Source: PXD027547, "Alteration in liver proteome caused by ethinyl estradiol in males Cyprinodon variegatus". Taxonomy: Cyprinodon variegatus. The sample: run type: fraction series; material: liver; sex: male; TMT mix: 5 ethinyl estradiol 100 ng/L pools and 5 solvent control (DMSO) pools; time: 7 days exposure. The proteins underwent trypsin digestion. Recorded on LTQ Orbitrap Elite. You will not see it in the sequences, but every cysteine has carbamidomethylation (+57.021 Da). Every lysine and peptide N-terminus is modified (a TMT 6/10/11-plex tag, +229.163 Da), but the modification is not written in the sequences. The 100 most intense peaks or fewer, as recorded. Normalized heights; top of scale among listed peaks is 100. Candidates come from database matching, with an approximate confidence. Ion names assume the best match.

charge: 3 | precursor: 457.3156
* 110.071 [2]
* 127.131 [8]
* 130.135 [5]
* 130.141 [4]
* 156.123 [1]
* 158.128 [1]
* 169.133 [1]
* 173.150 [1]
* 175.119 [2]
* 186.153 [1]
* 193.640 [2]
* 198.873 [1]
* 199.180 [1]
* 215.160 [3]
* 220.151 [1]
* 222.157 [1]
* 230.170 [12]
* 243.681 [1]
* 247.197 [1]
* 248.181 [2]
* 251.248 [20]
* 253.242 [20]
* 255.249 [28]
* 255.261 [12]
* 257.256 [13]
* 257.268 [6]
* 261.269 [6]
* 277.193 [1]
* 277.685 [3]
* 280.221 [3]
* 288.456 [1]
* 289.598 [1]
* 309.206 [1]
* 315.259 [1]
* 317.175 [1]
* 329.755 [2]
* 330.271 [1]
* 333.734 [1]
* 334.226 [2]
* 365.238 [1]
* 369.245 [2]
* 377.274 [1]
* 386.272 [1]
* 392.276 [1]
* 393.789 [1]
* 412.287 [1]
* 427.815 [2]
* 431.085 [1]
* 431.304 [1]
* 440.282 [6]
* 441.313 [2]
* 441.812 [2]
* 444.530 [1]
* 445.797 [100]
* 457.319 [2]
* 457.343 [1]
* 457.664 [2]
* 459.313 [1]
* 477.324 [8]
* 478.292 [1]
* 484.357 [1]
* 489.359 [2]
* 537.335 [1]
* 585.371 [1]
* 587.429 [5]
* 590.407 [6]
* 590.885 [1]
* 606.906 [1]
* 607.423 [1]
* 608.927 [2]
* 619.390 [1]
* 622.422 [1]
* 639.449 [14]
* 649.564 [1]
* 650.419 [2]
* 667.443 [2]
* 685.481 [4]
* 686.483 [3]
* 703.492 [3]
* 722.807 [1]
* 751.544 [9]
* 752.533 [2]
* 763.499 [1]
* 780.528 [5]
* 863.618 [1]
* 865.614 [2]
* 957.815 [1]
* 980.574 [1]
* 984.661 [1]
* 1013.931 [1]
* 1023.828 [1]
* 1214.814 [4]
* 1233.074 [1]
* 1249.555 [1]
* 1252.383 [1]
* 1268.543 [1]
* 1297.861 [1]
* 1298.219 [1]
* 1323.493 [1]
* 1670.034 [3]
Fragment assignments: {"477.324": "y2", "590.407": "y3", "703.492": "y4", "984.661": "y7", "386.272": "b1", "193.640": "b1(2+)", "277.685": "b3(2+)", "667.443": "b4", "334.226": "b4(2+)", "780.528": "b5", "459.313": "y2-H2O", "685.481": "y4-H2O", "440.282": "b2-NH3", "220.151": "b2-H2O(2+)", "537.335": "b3-NH3", "650.419": "b4-NH3", "763.499": "b5-NH3", "639.449": "a4", "752.533": "a5", "230.170": "whole tag", "127.131": "reporter", "130.135": "reporter", "130.141": "reporter", "686.483": "y4-H2O iso1"}
Likeliest peptide: RAPILITK
Chance of being right: 0.90
Other possibilities: none close
PTMs: only the fixed ones
Elemental formula: C58[13C]8H118N14[15N]2O14
Explained intensity: 25%
Backbone bonds with an ion: 5 of 7
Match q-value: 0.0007
Protein: NAD(P) transhydrogenase, mitochondrial (A0A3Q2D1J0)
Measured neutral mass: 1368.925 Da
Order taken from the database: A2-P3, T7-K8